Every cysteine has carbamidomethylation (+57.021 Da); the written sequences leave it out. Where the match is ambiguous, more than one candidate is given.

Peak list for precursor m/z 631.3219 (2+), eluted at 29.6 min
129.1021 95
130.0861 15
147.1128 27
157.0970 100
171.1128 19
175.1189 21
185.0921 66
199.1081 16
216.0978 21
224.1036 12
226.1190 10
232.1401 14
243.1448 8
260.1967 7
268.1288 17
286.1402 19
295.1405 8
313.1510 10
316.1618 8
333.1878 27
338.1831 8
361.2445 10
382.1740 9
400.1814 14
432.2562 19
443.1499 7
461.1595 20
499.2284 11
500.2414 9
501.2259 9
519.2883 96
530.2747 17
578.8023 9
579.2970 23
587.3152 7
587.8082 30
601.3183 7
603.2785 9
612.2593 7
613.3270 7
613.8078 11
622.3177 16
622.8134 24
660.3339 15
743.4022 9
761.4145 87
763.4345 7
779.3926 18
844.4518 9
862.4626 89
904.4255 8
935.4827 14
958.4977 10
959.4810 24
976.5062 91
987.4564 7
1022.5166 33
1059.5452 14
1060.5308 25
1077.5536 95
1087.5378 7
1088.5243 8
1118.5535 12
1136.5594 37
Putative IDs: {"SPTNTEISVTGR": "almost certain"}
Formula: C51H88N16O21
Calculated mass: 1260.6310 Da
Precursor mass error: -1.4 ppm
Share of listed intensity explained: 71%
From protein: Complement C3 (LOC127354389, A0A8C4HN87)
Location: 958-969
Species: Dicentrarchus labrax
Termini: one end was not made by the enzyme
Peak annotations:
- a2, 157.0970
- y5, 519.2883
- y10, 1077.5536
- y9, 976.5062
- y8, 862.4626
- y7, 761.4145
- b2, 185.0921
- y11(2+), 587.8082
- y3, 333.1878
- y10-NH3, 1060.5308
- precursor-NH3(2+), 622.8134
- y9-NH3, 959.4810
- y11-NH3(2+), 579.2970
- y1, 175.1189
- int TN, 216.0978
- y4, 432.2562
- int PT-CO, 171.1128
- b3, 286.1402
- b3-H2O, 268.1288
- y10-H2O(2+), 530.2747
- int PT, 199.1081
- precursor-H2O(2+), 622.3177
- b4, 400.1814
- y2, 232.1401
- y10-H2O, 1059.5452
- int PTN, 313.1510
- y9-H2O, 958.4977
- y7-H2O, 743.4022
- b4-H2O, 382.1740
- y11-H2O(2+), 578.8023
- y8-H2O, 844.4518
- b5, 501.2259
- y3-NH3, 316.1618
- int PTN-H2O, 295.1405
- b6-H2O, 612.2593

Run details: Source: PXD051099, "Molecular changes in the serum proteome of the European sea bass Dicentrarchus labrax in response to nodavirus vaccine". The analysed material came from Dicentrarchus labrax. Recorded for this sample: material: blood serum. Digestion protease: trypsin. Instrument of acquisition: Orbitrap Exploris 480.